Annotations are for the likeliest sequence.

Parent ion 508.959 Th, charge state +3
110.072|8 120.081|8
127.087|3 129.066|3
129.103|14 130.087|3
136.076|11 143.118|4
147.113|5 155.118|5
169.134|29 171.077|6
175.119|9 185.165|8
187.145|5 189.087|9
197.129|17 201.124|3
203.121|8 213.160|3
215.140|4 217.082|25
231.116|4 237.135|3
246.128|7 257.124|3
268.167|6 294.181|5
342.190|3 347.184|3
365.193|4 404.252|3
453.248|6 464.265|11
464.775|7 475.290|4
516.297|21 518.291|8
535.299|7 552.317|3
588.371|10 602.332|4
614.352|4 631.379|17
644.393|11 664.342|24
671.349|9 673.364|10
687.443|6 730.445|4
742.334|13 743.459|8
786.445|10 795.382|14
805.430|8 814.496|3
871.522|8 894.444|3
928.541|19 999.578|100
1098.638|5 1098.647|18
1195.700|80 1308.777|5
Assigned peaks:
* 129.066 = internal AG
* 169.134 = internal PV-CO
* 175.119 = y1
* 189.087 = a2
* 197.129 = internal PV
* 217.082 = b2
* 257.124 = internal AGGA
* 268.167 = internal PVA
* 453.248 = internal PVAGGA
* 464.775 = y9^2
* 516.297 = y4
* 644.393 = y5
* 743.459 = y6
* 814.496 = y7
* 871.522 = y8
* 928.541 = y9
* 999.578 = y10
* 1098.647 = y11
* 1195.700 = y12
* 1308.777 = y13
Possible identities:
1. TDIPVAGGAVKPLMR: 99%
Molecular formula: C67H117N19O19S
Calculated monoisotopic mass: 1523.8494 Da
Bond coverage: 11 of 14
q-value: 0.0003
Species: Enterobacter cloacae

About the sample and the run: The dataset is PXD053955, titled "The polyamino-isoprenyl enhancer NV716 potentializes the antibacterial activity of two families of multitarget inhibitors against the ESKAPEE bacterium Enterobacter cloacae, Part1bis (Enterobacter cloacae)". The material is from Enterobacter cloacae. Recorded for this sample: strain: ATCC 23355; material: cell lysate; extract: streptavidin enrichment of click-labelled proteins. Digestion of the proteins employed trypsin. For these measurements the instrument was Q Exactive Plus. These are deconvoluted peaks, so an ion of higher charge, the precursor included, can appear at its 1+ m/z.